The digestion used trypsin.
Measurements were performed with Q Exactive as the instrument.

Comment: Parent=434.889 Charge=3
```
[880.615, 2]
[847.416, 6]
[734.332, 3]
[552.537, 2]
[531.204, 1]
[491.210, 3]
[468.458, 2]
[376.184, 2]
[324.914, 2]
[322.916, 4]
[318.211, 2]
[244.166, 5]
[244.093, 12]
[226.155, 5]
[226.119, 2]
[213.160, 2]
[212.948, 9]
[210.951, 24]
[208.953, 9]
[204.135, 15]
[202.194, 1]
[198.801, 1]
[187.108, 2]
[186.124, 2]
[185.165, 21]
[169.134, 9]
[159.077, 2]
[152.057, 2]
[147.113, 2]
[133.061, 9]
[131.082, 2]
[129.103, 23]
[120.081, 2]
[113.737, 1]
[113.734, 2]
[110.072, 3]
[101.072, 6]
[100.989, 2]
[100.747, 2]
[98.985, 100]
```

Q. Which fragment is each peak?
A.
mz,ion
147.113,y1
204.135,y2
376.184,y4
491.210,y5
734.332,y7
847.416,y8
213.160,b2
129.103,y1-H2O
186.124,y2-H2O
187.108,y2-NH3
185.165,a2
101.072,imm Q

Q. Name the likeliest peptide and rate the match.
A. {"LVDQIDKDGDGK": "near certain, 99%"}